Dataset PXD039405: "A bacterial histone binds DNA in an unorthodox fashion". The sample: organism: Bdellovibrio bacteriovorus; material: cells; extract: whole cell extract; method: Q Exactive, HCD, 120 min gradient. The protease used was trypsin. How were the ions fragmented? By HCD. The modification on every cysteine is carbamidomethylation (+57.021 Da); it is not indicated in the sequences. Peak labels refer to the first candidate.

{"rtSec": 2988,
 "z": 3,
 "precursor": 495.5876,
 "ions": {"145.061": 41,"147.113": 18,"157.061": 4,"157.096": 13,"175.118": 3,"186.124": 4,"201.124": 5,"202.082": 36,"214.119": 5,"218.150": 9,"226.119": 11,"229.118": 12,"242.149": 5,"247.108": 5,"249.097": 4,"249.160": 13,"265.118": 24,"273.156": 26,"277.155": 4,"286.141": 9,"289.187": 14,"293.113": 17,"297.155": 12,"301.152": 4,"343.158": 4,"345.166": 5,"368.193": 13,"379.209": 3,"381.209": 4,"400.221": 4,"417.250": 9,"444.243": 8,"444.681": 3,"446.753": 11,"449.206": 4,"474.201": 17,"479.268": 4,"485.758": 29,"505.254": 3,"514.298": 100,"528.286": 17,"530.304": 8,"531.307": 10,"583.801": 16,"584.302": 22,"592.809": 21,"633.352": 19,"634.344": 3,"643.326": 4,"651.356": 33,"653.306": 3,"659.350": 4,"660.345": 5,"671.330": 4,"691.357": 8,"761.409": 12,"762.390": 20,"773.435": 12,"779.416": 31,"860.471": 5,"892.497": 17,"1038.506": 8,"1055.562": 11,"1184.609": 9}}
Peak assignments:
- 145.06: b2
- 147.11: y1
- 157.10: internal GV
- 201.12: y2-NH3
- 202.08: b3
- 214.12: internal GGV
- 218.15: y2
- 226.12: internal PQ
- 229.12: internal VE
- 242.15: internal IQ
- 249.16: internal YI-CO
- 265.12: internal EY-CO
- 273.16: a4
- 277.16: internal YI
- 286.14: internal GVE
- 289.19: y3
- 293.11: internal EY
- 297.16: internal PQA
- 301.15: b4
- 343.16: internal GGVE
- 368.19: internal PQAA
- 379.21: internal IQH
- 400.22: y4-NH3
- 417.25: y4
- 446.75: y8(2+)
- 449.21: internal GVEY
- 514.30: y5
- 528.29: y9(2+)
- 583.80: y10-H2O(2+)
- 584.30: y10-H2O(2+) M+1
- 592.81: y10(2+)
- 651.36: y6
- 762.39: y7-NH3
- 779.42: y7
- 892.50: y8
- 1055.56: y9
- 1184.61: y10
Proposed sequence: SGGVEYIQHPQAAK
Match probability: 99%
Modified residues: none; Precursor mass error: -0.7 ppm; Intensity explained: 76%; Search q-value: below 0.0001; Taxon: Bdellovibrio bacteriovorus